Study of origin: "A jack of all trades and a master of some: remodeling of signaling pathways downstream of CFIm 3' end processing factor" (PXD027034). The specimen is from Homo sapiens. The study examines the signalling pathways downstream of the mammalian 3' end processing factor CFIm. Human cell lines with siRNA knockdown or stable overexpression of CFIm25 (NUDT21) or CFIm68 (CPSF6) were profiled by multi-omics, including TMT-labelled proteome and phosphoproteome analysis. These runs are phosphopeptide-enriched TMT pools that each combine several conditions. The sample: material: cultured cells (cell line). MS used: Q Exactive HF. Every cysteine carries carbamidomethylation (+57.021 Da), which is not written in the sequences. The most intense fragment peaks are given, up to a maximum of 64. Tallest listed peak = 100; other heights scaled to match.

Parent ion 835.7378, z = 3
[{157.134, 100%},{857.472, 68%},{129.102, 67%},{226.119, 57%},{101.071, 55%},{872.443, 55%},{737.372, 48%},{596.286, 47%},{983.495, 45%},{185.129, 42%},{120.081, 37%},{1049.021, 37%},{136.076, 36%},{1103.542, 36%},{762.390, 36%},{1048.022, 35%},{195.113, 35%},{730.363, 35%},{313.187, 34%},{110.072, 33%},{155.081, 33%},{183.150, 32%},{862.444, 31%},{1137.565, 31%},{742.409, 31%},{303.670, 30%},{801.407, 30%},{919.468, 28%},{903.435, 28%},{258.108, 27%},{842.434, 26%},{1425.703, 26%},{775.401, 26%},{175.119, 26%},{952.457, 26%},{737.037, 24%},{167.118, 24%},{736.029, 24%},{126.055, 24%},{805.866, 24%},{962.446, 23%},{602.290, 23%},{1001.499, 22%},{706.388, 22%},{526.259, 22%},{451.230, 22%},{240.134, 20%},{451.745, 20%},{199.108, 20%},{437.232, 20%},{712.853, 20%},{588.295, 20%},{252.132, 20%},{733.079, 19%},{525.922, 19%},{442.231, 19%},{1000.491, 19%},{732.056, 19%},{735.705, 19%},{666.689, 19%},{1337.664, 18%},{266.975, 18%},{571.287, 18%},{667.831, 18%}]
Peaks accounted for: y1 (175.119), b2 (185.129), b3 (313.187), b4 (442.231), y5-H3PO4 (588.295), y7-H3PO4 (730.363), y8-H3PO4 (801.407), y9-H3PO4 (872.443), y10-H3PO4 (1000.491), y11-H3PO4 (1137.565), y13-H3PO4 (1337.664), y14-H3PO4 2+ (712.853), y15-H3PO4 2+ (762.390), y17-H3PO4 2+ (862.444), y18-H3PO4 2+ (919.468), y21-H3PO4 2+ (1048.022), b2-H2O (167.118), a2 (157.134), internal EGA (258.108), immonium Q (101.071), immonium H (110.072), y10-H3PO4 13C (1001.499)
ID: AIQEGANSIVSSLHQAAAAACLS[Phospho]R - near certain
PTMs: phosphorylation on S23
Monoisotopic mass: 2504.1843 Da
Residues whose order the peaks leave open: A1-I2, G5-S23